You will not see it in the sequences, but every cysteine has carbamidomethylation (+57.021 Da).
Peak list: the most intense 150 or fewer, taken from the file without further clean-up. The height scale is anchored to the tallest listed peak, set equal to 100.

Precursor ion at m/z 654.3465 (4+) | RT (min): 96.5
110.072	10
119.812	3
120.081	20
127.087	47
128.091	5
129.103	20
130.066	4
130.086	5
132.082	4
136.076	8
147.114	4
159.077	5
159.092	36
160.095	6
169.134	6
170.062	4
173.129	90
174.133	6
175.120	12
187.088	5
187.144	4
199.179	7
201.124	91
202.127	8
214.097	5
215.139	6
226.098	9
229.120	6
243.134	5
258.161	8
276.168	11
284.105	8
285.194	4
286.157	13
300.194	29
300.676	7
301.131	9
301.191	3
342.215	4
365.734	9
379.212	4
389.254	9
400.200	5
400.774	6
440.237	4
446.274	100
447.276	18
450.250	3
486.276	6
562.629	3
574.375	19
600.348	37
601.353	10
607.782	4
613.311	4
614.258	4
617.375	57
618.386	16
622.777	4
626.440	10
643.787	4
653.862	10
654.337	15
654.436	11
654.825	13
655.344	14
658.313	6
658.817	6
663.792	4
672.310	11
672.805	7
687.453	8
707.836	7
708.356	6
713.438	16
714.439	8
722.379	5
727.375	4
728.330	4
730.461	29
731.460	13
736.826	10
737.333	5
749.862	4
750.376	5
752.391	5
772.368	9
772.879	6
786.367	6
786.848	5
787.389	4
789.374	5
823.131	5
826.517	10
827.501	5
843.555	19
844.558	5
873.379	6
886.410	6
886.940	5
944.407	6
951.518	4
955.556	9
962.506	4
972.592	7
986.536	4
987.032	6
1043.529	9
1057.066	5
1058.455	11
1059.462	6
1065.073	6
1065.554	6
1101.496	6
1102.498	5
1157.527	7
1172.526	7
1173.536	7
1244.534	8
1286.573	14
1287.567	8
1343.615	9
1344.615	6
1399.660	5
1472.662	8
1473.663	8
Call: SLVWNAGALHYSDEVELIK[Carbamyl]GLTR - 90%
Theoretical neutral mass: 2613.3551 Da; Explained intensity: 55%; Bonds covered: 12 of 22; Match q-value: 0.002; Protein's organism: Pogona vitticeps; Observed mass: 2613.357 Da; Order taken from the database: S1-L2, N5-E14
Peak labels:
175.12	y1+
276.17	y2+
389.25	y3+
446.27	y4+
617.38	y5+
730.46	y6+
365.73	y6++
843.56	y7+
972.59	y8+
201.12	b2+
300.19	b3+
486.28	b4+
772.37	b14++
258.16	y2-H2O+
600.35	y5-NH3+
300.68	y5-NH3++
713.44	y6-NH3+
826.52	y7-NH3+
955.56	y8-NH3+
173.13	a2+
187.14	int LT-CO
215.14	int LT
229.12	int EV
243.13	int EL
285.19	int IK[Carbamyl]
286.16	int VW
301.13	int WN
342.22	int IK[Carbamyl]G
379.21	int GALH
400.20	int VWN
110.07	imm(H)
136.08	imm(Y)
159.09	imm(W)
160.10	imm(W) isotope
174.13	a2+ isotope
202.13	b2+ isotope
447.28	y4+ isotope
601.35	y5-NH3+ isotope
714.44	y6-NH3+ isotope
731.46	y6+ isotope
844.56	y7+ isotope

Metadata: Species listed for the study: Anolis carolinensis and Pogona vitticeps. Digestion: trypsin. The spectra come from Orbitrap Exploris 480, and fragmentation was by HCD.